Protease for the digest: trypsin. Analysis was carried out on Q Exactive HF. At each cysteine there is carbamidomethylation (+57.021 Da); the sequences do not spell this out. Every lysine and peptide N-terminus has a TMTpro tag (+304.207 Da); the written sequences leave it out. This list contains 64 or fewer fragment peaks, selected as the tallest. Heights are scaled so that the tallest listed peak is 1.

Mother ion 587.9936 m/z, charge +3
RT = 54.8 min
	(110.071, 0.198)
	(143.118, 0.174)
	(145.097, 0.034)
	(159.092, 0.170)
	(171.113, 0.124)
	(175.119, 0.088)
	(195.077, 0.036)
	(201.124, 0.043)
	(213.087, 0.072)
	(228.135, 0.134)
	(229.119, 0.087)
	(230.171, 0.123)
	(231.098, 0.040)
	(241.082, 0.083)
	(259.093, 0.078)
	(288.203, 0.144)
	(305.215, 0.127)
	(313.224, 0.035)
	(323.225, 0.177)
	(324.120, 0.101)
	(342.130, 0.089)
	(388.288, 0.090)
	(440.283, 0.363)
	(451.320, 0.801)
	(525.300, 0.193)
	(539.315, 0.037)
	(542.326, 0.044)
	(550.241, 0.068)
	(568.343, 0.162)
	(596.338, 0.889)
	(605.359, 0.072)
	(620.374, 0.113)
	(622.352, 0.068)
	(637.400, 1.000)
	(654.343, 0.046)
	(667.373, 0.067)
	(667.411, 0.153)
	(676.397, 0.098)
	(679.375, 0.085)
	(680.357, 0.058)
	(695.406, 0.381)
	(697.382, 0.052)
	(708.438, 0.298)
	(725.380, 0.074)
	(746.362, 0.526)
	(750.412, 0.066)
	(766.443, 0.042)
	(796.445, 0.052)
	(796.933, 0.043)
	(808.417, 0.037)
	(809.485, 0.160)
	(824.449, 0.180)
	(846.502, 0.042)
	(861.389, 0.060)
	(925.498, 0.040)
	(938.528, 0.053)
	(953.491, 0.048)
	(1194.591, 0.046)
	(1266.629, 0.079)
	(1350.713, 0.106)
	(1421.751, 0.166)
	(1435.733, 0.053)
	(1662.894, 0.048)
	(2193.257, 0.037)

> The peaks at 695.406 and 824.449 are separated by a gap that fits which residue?
Here the gap is 129.043, a match for glutamate (E) with its residue mass of 129.043.

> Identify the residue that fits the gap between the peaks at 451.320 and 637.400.
It works out to 186.080, which fits tryptophan (W) (residue mass 186.079).

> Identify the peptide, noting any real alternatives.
{"YGAVEETAWK": "99%"}

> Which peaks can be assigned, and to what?
143.118 internal-AV-CO | 159.092 W immonium | 171.113 internal-AV | 201.124 internal-VE-CO | 213.087 internal-ET-H2O | 228.135 internal-GAV | 229.119 internal-VE | 231.098 internal-ET | 241.082 internal-EE-H2O | 259.093 internal-EE | 305.215 intact tag | 440.283 a1 | 451.320 y1 | 525.300 b2 | 568.343 a3 | 596.338 b3 | 620.374 y2-NH3 | 637.400 y2 | 667.411 a4 | 695.406 b4 | 708.438 y3 | 809.485 y4 | 824.449 b5 | 925.498 a6 | 938.528 y5 | 953.491 b6

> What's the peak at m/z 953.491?
The peak at m/z 953.491 is assigned to b6, which represents the first 6 residues (YGAVEE), charge 1+.

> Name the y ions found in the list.
y1, y2, y3, y4 and y5.

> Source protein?
bMERB domain-containing protein 1 (Bmerb1, Q5FVJ5), residues 20 to 29.

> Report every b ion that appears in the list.
b2, b3, b4, b5 and b6.